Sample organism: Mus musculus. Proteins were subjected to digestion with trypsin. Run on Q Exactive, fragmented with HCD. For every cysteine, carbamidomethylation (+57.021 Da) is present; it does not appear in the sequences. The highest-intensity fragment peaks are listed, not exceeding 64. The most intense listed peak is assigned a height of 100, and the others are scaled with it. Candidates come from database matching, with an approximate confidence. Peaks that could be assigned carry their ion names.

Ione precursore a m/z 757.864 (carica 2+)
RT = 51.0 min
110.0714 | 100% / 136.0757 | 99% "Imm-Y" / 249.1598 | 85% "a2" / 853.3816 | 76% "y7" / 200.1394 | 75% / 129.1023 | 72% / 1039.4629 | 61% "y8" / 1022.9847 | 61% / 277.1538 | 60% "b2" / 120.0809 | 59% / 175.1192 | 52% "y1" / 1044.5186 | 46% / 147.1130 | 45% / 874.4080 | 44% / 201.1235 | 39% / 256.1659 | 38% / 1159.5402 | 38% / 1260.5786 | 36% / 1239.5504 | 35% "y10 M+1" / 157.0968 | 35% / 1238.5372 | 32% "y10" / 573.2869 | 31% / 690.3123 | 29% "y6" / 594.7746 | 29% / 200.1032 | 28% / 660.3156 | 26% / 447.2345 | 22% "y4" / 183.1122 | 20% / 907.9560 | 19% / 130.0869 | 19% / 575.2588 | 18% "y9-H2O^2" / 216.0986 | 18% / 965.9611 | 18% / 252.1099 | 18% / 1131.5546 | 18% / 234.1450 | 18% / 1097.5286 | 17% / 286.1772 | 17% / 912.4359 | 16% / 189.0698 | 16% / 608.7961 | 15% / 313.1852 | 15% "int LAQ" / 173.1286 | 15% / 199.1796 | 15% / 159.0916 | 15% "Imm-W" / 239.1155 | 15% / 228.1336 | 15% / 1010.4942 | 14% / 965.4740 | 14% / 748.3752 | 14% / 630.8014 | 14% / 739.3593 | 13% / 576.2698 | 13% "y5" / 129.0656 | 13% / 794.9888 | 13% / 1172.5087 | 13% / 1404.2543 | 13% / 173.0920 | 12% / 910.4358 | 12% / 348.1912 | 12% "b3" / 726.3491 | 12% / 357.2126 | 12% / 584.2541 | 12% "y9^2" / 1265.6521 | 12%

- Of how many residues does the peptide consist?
  12 amino acid residues.

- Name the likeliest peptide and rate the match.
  {"YLAQWYNETNGR": 0.99}